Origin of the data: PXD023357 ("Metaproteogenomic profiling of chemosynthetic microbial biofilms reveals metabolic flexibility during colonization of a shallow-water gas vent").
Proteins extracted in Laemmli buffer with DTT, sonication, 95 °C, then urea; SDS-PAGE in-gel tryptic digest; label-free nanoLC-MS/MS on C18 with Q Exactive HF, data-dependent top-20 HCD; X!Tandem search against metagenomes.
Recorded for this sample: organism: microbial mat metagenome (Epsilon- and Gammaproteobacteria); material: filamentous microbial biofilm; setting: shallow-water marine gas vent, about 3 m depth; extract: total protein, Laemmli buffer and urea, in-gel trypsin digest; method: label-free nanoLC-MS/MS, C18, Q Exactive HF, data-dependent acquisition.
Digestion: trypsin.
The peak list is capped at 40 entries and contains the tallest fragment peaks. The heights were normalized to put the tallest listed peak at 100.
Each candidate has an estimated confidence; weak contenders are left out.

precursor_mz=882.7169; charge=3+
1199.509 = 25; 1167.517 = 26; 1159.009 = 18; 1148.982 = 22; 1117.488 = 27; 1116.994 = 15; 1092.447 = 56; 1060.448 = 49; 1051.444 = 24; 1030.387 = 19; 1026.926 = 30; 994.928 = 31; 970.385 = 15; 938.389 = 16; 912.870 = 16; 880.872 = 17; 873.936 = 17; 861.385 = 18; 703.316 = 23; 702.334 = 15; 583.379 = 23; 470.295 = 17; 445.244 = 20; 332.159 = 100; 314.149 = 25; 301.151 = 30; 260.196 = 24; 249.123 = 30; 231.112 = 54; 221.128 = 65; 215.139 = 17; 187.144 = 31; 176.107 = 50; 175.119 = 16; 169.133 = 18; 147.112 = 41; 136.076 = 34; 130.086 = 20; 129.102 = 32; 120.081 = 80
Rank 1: FTTIMLDNEVYGNTGGQESGM[Oxidation]SIK with a calcium ion in place of two protons (+37.947 Da); the site is not settled (confidence 35%); else something else (confidence 65%)
Fragment matches: 147.112 y1 +K; 260.196 y2 +I; 912.870 y17(2+); 970.385 y18(2+) +D; 1026.926 y19(2+) +L; 1092.447 y20(2+) +M; 1148.982 y21(2+) +I; 1199.509 y22(2+) +T; 249.123 b2 +FT; 129.102 y1-H2O; 130.086 y1-NH3; 880.872 y17-CH4SO(2+); 938.389 y18-CH4SO(2+); 994.928 y19-CH4SO(2+); 1060.448 y20-CH4SO(2+); 1116.994 y21-CH4SO(2+); 1167.517 y22-CH4SO(2+); 231.112 b2-H2O; 332.159 b3-H2O; 445.244 b4-H2O; 221.128 a2; 861.385 p-CH4SO(3+); 187.144 int. TI-CO; 215.139 int. TI; 120.081 immonium F; 136.076 immonium Y; 1117.488 y21-CH4SO(2+) isotope